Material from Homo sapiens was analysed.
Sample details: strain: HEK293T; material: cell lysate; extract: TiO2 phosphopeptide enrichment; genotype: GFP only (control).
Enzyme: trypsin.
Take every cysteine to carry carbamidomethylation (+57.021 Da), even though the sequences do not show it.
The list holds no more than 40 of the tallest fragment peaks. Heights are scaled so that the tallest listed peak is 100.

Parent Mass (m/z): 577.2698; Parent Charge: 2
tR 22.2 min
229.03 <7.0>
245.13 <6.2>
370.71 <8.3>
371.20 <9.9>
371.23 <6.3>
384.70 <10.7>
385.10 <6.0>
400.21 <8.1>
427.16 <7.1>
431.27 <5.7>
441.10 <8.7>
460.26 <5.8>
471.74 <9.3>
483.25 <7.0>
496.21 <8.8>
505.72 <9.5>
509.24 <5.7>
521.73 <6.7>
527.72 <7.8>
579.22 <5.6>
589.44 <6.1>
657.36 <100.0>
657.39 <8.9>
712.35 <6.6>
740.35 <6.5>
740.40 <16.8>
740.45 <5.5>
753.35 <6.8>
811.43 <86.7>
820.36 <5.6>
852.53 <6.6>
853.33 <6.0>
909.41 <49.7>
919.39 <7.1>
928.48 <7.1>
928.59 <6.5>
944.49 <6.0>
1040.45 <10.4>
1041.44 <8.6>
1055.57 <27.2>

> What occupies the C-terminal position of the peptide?
Lysine [K].

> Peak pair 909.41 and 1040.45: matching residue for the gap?
The separation is 131.04, consistent with methionine (M) at residue mass 131.04.

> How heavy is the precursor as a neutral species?
Mass (neutral) 1152.525 Da, computed as (m/z − 1.00728) × 2.

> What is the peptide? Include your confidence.
IMAT(+79.97)PEQVGK
Conf.: 99%

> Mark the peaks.
y6 = 657.36, y8 = 909.41, y9 = 1040.45, b2 = 245.13, y7-H3PO4 = 740.40, y7-H2O = 820.36, y7-H3PO4 2+ = 370.71, y8-H3PO4 = 811.43, y9-H3PO4 2+ = 471.74, b7-H3PO4 = 753.35

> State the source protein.
X-ray repair cross-complementing protein 6 (XRCC6, P12956), residues 452 to 461.